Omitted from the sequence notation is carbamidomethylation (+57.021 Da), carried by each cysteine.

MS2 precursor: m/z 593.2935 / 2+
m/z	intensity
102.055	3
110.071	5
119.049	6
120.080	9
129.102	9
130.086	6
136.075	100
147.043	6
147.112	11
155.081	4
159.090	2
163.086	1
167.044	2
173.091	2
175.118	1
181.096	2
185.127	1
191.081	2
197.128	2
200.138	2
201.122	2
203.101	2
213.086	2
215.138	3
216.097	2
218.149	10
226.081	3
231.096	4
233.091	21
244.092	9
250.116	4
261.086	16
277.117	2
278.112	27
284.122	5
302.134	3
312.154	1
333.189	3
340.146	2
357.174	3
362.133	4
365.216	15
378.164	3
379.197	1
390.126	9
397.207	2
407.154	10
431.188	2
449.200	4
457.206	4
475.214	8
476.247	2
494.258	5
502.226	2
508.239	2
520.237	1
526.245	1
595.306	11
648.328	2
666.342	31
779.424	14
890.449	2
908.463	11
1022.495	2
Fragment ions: Y immonium (136.075); y6 (666.342); b2 (278.112); b2-NH3 (261.086); y3 (365.216); y7 (779.424); y1 (147.112); y8 (908.463); y5 (595.306); b3 (407.154); y2 (218.149); NE internal (244.092); y1-H2O (129.102); b3-NH3 (390.126); F immonium (120.080); y1-NH3 (130.086); ATE-H2O internal (284.122); y4 (494.258); ATEF internal (449.200); TE internal (231.096); a2 (250.116); AT-H2O internal (155.081); NEL internal (357.174); NE-H2O internal (226.081); E immonium (102.055); ATE internal (302.134); TEF internal (378.164); y8-H2O (890.449); y2-H2O (200.138); EF internal (277.117); NE-CO internal (216.097); b4-H2O (502.226); y6-H2O (648.328); AT internal (173.091); y2-NH3 (201.122); TE-CO internal (203.101); y4-H2O (476.247); TE-H2O internal (213.086); b4 (520.237); LA internal (185.127)
ID: YNELATEFAK
Confidence: near certain
Not ruled out: none
Elemental formula: C54H80N12O18
Calculated mass: 1184.5714 Da
Explained intensity: 81%
Cleavages seen: 8 of 9
Precursor neutral mass: 1184.572 Da
Stretches of unproven order: Y1-N2

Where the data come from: The proteins had been digested by trypsin. Data acquired on Q Exactive. Where isotope peaks gave a fragment's charge, it was converted to its singly charged m/z.